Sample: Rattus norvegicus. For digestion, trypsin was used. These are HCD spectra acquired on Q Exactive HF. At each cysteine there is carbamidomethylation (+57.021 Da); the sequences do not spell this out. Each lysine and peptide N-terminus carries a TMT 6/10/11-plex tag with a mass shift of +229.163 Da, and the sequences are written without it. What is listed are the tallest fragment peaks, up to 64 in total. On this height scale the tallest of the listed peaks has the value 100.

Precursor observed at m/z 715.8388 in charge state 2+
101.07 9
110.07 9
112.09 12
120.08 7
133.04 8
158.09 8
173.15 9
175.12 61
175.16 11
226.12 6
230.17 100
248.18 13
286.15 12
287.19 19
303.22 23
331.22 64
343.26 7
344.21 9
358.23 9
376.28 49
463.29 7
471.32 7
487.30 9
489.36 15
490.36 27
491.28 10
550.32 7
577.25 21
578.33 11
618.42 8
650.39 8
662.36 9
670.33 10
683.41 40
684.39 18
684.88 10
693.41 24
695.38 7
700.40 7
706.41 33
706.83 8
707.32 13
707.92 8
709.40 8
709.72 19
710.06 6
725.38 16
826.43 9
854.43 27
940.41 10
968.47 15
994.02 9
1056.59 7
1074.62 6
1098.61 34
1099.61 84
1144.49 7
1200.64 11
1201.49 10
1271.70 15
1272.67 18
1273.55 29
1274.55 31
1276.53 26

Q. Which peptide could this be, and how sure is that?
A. {"GGFSFENCQR": "99%"}

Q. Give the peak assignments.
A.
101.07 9 imm(Q)
110.07 9 n/a
112.09 12 imm(R-NH3)
120.08 7 imm(F)
133.04 8 imm(C(cam))
158.09 8 y_1-NH3
173.15 9 n/a
175.12 61 y_1
175.16 11 n/a
226.12 6 n/a
230.17 100 cleaved tag
248.18 13 n/a
286.15 12 y_2-NH3
287.19 19 b_1
303.22 23 n/a
331.22 64 n/a
343.26 7 n/a
344.21 9 b_2
358.23 9 n/a
376.28 49 n/a
463.29 7 a_3
471.32 7 n/a
487.30 9 n/a
489.36 15 n/a
490.36 27 n/a
491.28 10 b_3
550.32 7 n/a
577.25 21 y_4
578.33 11 n/a
618.42 8 n/a
650.39 8 n/a
662.36 9 n/a
670.33 10 n/a
683.41 40 n/a
684.39 18 n/a
684.88 10 n/a
693.41 24 n/a
695.38 7 n/a
700.40 7 n/a
706.41 33 n/a
706.83 8 prec-H2O 2+
707.32 13 n/a
707.92 8 n/a
709.40 8 n/a
709.72 19 n/a
710.06 6 n/a
725.38 16 b_5
826.43 9 a_6
854.43 27 b_6
940.41 10 n/a
968.47 15 b_7
994.02 9 n/a
1056.59 7 n/a
1074.62 6 n/a
1098.61 34 n/a
1099.61 84 n/a
1144.49 7 y_9
1200.64 11 n/a
1201.49 10 n/a
1271.70 15 n/a
1272.67 18 n/a
1273.55 29 n/a
1274.55 31 n/a
1276.53 26 n/a

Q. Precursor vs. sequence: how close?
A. Using the theoretical m/z of 715.8378, one obtains an error of +1.3 ppm.

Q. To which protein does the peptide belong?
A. Proteasome subunit beta type-10 (Psmb10, Q4KM35), residues 10 to 19.

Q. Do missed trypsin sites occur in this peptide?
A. Missed sites: 0.